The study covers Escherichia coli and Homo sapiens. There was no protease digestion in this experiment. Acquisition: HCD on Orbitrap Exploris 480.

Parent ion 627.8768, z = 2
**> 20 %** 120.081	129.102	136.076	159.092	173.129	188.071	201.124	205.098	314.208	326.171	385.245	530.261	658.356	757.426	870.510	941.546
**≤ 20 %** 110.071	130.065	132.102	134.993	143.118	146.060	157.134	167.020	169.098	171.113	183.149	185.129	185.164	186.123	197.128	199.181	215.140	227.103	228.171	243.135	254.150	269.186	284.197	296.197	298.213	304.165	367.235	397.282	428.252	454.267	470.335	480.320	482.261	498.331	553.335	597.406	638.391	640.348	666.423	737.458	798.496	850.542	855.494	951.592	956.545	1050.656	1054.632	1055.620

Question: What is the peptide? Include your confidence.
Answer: SLLALVKPEVW
Est. probability: 0.99

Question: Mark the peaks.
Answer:
| m/z | ion |
|---|---|
| 173.129 | a2 |
| 201.124 | b2 |
| 530.261 | y4 |
| 314.208 | b3 |
| 658.356 | y5 |
| 205.098 | y1 |
| 941.546 | y8 |
| 757.426 | y6 |
| 870.510 | y7 |
| 385.245 | b4 |
| 326.171 | int PEV |
| 159.092 | imm W |
| 185.129 | int LA |
| 454.267 | int VKPE |
| 227.103 | int PE |
| 298.213 | int LLA |
| 157.134 | int LA-CO |
| 304.165 | y2 |
| 1054.632 | y9 |
| 228.171 | int VK |
| 367.235 | b4-H2O |
| 498.331 | b5 |
| 951.592 | b9 |
| 1050.656 | b10 |
| 284.197 | int ALV |
| 397.282 | int LALV |
| 480.320 | b5-H2O |
| 640.348 | y5-H2O |
| 296.197 | b3-H2O |
| 470.335 | a5 |

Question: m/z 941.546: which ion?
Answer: Identity of m/z 941.546: y8 - the last 8 residues (ALVKPEVW), charge 1+.

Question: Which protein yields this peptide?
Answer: Proteasome activator complex subunit 2 (PSME2, Q9UL46, Homo sapiens), residues 102 to 112.

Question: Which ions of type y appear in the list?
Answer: y1, y2, y4, y5, y6, y7, y8 and y9.

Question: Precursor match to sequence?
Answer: Referenced to the computed m/z of 627.8765, the error is +0.5 ppm.